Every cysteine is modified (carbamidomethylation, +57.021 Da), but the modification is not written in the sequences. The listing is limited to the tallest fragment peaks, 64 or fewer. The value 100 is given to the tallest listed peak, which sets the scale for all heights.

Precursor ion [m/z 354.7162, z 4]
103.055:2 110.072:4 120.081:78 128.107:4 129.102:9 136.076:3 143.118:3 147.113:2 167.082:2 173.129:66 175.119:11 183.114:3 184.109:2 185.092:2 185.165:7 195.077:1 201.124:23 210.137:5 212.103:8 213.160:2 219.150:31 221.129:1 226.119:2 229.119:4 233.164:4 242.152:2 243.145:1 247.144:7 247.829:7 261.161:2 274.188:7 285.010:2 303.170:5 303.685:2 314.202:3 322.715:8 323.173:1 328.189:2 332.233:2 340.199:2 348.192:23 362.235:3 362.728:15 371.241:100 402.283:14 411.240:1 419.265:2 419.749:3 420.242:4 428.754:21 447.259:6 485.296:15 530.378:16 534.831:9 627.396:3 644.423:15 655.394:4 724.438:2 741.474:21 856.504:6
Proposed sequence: SLFVIDPNKKVR (99%)
PTMs: none | Chemical formula: C65H110N18O17 | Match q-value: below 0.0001 | Measured neutral mass: 1414.836 Da | Residues whose order the peaks leave open: S1-L2
What each peak is:
m/z 120.081: F immonium
m/z 173.129: a2
m/z 175.119: y1
m/z 183.114: b2-18
m/z 184.109: int(PN-28)
m/z 185.165: int(VI-28)
m/z 201.124: b2
m/z 212.103: int(PN)
m/z 213.160: int(VI)
m/z 219.150: int(FV-28)
m/z 229.119: int(ID)
m/z 233.164: int(LF-28)
m/z 243.145: int(NK)
m/z 247.144: int(FV)
m/z 247.829: y6^3
m/z 261.161: int(LF)
m/z 274.188: y2
m/z 314.202: y5-17^2
m/z 322.715: y5^2
m/z 328.189: int(VID)
m/z 340.199: int(PNK)
m/z 348.192: b3
m/z 362.728: y6-17^2
m/z 371.241: y6^2
m/z 402.283: y3
m/z 419.265: a4
m/z 419.749: y7-18^2
m/z 420.242: y7-17^2
m/z 428.754: y7^2
m/z 447.259: b4
m/z 485.296: y8^2
m/z 530.378: y4
m/z 534.831: y9^2
m/z 627.396: y5-17
m/z 644.423: y5
m/z 741.474: y6
m/z 856.504: y7

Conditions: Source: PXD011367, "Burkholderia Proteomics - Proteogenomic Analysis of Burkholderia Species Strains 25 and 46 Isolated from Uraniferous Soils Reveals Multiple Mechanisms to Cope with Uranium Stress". The sample originates from Burkholderia sp. H5.7(2011). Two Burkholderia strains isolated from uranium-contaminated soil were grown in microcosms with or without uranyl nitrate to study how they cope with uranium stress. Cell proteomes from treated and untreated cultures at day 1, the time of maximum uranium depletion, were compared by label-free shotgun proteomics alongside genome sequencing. Sample conditions: strain: SRS-46; genome: SAMN08567954; material: cells; treatment: uranyl nitrate; dose: 1000 µM uranium; time: 1 day; medium: 4 M medium with 0.04% yeast extract. The protease used was trypsin. MS instrument: Q Exactive.